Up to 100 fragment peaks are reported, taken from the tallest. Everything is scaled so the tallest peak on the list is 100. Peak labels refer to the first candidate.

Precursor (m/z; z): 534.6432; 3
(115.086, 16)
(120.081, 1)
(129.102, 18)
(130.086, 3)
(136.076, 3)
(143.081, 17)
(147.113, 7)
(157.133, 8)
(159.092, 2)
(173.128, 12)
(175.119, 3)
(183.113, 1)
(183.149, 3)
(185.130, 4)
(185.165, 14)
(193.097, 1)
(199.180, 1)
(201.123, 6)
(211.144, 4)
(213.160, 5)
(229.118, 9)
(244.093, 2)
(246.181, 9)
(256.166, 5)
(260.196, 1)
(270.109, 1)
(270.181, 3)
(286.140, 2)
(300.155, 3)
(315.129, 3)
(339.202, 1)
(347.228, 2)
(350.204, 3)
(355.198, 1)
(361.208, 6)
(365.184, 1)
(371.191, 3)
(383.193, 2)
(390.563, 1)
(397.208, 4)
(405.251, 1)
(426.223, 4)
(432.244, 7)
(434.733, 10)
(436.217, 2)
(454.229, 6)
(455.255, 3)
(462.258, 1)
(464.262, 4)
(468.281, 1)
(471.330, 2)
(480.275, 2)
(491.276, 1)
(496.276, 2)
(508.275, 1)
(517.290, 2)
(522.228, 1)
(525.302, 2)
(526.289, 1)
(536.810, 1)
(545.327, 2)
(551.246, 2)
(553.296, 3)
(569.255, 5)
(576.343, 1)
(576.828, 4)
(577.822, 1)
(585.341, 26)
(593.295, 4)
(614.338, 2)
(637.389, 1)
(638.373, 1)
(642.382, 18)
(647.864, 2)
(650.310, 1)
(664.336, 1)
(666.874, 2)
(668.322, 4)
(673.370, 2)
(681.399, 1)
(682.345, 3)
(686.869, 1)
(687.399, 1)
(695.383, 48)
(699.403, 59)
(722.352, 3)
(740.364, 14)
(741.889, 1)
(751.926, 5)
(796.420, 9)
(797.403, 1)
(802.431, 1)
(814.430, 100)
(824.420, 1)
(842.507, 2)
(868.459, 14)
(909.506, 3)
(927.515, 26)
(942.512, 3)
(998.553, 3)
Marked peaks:
175.119  y1 +R
480.275  y9(2+)
536.810  y10(2+) +I
585.341  y11(2+) +P
666.874  y12(2+) +Y
695.383  y13(2+) +G
751.926  y14(2+) +I
213.160  b2 +VI
270.181  b3 +G
942.512  y9-NH3
576.828  y11-NH3(2+)
686.869  y13-NH3(2+)
185.165  a2
136.076  imm(Y)
Putative IDs:
1) VIGYPIGGNRLSVTR - very strong, 99%
Theoretical neutral mass: 1600.9049 Da
Precursor error: +1.8 ppm
Share of listed intensity explained: 19%
Cleavages seen: 7 of 14
Residues whose order the peaks leave open: G7-T14
Apparently also in the isolation window: AAIDGPLADVK, 2+, precursor 535.30. Ions: b2 143.081, y1 147.113, y2 246.181, b3 256.166, y3 361.208, b4 371.191, y4 432.244, y5 545.327, y6 642.382, y7 699.403, y8 814.430, b9 824.420, y9 927.515, y10 998.553

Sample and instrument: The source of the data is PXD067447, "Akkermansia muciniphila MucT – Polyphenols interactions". The sample was obtained from Akkermansia muciniphila ATCC BAA-835. The sample: strain: MucT (ATCC BAA-835); material: cells; medium: basal medium; treatment: vehicle control; time: 12 h. Proteolysis was carried out with trypsin. Tandem mass spectra were obtained on Orbitrap Exploris 480 by means of HCD fragmentation.